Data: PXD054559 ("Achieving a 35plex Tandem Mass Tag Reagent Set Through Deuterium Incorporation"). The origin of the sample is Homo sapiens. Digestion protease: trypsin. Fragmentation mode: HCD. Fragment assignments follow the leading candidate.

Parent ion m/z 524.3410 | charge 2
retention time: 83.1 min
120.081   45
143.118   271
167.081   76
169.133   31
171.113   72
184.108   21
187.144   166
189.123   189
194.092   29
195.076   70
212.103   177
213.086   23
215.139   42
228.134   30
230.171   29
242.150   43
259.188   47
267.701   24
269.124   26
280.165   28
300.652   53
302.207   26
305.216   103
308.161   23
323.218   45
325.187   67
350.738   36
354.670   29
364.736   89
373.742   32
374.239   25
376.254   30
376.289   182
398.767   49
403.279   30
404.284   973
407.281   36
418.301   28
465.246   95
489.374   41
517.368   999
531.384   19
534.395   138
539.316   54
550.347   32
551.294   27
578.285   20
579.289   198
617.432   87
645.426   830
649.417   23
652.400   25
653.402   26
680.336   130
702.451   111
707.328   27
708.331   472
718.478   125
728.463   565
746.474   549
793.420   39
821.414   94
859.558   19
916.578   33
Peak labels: 189.12 [y2 +GI] | 302.21 [y3 +I] | 404.28 [b1 +[TMTpro]-V] | 517.37 [b2 +L] | 645.43 [b3 +Q] | 746.47 [b4 +T] | 859.56 [b5 +I] | 916.58 [b6 +G] | 171.11 [y2-H2O] | 728.46 [b4-H2O] | 376.29 [a1] | 489.37 [a2] | 617.43 [a3] | 718.48 [a4] | 187.14 [internal TI-CO] | 215.14 [internal TI] | 242.15 [internal LQ] | 305.22 [intact tag]
Top candidate: [TMTpro]-VLQTIGI - very likely; or [TMTpro]-VLQTLGL - long shot
I/L variants: identical fragment masses.
Modifications: a TMTpro tag on the N-terminus
Formula: C42[13C]7H87N9[15N]2O13
Monoisotopic mass: 1046.6660 Da
Error: +1.3 ppm
Bond coverage: 6 of 6
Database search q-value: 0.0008
Observed mass: 1046.667 Da